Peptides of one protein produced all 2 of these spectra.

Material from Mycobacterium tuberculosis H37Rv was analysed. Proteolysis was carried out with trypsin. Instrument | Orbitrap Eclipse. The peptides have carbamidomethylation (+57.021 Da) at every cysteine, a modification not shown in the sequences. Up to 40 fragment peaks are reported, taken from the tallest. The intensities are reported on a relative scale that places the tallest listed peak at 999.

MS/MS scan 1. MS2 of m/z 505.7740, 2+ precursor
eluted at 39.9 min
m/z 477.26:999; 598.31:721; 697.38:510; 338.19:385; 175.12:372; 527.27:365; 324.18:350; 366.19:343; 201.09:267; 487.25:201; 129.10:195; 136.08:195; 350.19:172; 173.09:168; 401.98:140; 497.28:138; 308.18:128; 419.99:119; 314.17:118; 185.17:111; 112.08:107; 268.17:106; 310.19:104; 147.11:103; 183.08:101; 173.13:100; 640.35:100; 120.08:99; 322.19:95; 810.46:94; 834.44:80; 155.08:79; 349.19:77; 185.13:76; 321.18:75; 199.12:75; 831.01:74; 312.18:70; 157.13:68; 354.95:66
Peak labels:
y1	175.12
y2	312.18
y5	527.27
y6	598.31
y7	697.38
y7^2+	349.19
y8	810.46
b2	201.09
b3	314.17
y3-NH3	366.19
b2-H2O	183.08
a2	173.09
int(AI-CO)	157.13
int(AI)	185.13
Suggested sequence: EAIVASGAHR (99%)

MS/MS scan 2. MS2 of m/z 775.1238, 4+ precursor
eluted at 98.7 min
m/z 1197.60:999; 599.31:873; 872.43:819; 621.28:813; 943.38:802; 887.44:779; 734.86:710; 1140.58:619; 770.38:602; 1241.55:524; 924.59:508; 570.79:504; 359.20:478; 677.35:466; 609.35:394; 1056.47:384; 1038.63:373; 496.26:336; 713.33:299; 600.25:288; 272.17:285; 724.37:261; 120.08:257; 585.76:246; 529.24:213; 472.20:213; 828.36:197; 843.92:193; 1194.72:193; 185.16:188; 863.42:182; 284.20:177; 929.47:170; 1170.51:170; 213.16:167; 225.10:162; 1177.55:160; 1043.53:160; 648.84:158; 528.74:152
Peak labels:
y2	272.17
y3	359.20
y4	496.26
y5	609.35
y6	724.37
y7	887.44
y9	1043.53
y10	1140.58
y10^2+	570.79
y11	1197.60
y11^2+	599.31
y12^2+	648.84
y13^2+	677.35
y14^2+	734.86
y15^2+	770.38
y16^2+	843.92
y17^2+	872.43
b2	225.10
b5	600.25
b6	713.33
b7	828.36
b8	943.38
b8^2+	472.20
b9	1056.47
b9^2+	528.74
b10	1170.51
b10^2+	585.76
b11	1241.55
b11^2+	621.28
y17-H2O^2+	863.42
b11-CH4SO	1177.55
int(VL-CO)	185.16
int(VL)	213.16
imm. F	120.08
Suggested sequence: SHM[+15.9949]EVLDDLNAIGFAN[+0.9840]GVGPGVYDIHSPR (99%)

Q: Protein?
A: 5-methyltetrahydropteroyltriglutamate--homocysteine methyltransferase (metE, P9WK07).

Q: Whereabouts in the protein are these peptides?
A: EAIVASGAHR (404-413), SHMEVLDDLNAIGFANGVGPGVYDIHSPR (675-703).

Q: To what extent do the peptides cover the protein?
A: Residue count: 39 covered of 759 total (5%).